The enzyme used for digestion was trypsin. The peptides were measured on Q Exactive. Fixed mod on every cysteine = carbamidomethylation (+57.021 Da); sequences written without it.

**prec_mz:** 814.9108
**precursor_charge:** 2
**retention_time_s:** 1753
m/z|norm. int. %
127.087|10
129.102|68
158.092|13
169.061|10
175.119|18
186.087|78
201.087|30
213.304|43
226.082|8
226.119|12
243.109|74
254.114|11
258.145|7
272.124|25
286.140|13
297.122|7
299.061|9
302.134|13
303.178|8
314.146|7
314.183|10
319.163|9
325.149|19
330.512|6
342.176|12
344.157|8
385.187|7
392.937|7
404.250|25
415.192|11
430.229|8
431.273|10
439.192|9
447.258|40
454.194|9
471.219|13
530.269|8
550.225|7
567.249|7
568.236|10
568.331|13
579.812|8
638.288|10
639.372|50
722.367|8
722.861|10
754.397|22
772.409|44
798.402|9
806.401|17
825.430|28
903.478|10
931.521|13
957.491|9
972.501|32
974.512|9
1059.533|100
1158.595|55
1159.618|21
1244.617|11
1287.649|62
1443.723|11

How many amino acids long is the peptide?
15 amino acid residues.

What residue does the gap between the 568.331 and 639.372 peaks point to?
Peak-to-peak difference 71.041; matches alanine (A), residue mass 71.037.

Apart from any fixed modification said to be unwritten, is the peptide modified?
No modification to report.

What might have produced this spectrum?
NAGVEVSFADAHKQR
Certainty: 99%

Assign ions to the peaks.
y1 = 175.119; y2 = 303.178; y3 = 431.273; y4 = 568.331; y5 = 639.372; y6 = 754.397; y7 = 825.430; y8 = 972.501; y9 = 1059.533; y9++ = 530.269; y10 = 1158.595; y10++ = 579.812; y11 = 1287.649; y13 = 1443.723; y13++ = 722.367; b2 = 186.087; b3 = 243.109; b4 = 342.176; b5 = 471.219; b2-NH3 = 169.061; b3-NH3 = 226.082; b4-NH3 = 325.149; b5-NH3 = 454.194; a2 = 158.092; a4 = 314.183; precursor-NH3++ = 806.401; GVE internal = 286.140

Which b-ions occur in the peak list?
b2, b3, b4 and b5.

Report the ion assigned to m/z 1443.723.
m/z 1443.723: y13, the last 13 residues (GVEVSFADAHKQR), charge 1+.

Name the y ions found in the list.
y1, y2, y3, y4, y5, y6, y7, y8, y9, y10, y11 and y13.